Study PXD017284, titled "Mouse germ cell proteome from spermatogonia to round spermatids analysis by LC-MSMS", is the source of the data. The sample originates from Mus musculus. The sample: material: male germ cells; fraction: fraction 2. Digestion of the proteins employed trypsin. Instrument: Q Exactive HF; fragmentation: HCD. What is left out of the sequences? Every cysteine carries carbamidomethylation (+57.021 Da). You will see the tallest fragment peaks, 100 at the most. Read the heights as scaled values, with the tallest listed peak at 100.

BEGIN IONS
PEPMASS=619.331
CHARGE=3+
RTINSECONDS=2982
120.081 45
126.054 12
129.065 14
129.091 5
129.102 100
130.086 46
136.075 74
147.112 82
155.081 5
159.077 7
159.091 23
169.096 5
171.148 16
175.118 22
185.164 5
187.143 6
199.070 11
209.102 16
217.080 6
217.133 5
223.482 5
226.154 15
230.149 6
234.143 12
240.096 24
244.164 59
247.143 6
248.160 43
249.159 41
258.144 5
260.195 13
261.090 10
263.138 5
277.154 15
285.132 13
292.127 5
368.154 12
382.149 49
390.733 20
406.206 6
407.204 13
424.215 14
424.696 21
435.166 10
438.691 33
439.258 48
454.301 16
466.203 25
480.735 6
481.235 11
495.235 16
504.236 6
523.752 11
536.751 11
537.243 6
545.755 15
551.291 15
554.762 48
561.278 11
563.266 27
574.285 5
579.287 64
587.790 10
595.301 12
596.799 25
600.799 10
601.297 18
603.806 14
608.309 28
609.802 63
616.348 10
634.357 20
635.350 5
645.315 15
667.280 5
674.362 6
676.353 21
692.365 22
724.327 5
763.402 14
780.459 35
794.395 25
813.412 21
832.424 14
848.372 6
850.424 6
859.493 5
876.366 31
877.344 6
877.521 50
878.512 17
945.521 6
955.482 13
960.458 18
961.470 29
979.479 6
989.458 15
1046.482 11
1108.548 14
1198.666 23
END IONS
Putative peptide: HAEQLLASEPPAGTPLPK
Probability: 0.99
Formula: C83H134N22O26; Matched intensity: 34%; Cleavages seen: 10 of 17; Stretches of unproven order: H1-A2, E3-Q4, S8-E9, P11-T14, P15-L16
Interpreted peaks: y_1-H2O 129.102; y_1-NH3 130.086; y_1 147.112; b_2 209.102; y_2-H2O 226.154; y_2 244.164; y_8 2+ 390.733; internal-PPAGT 424.215; y_9 2+ 439.258; y_4 454.301; b_4 466.203; b_9-H2O 2+ 481.235; a_5 551.291; b_5-H2O 561.278; b_5 579.287; b_6-H2O 674.362; b_6 692.365; b_7 763.402; y_8 780.459; b_8-H2O 832.424; y_9-H2O 859.493; b_9-H2O 961.470; b_9 979.479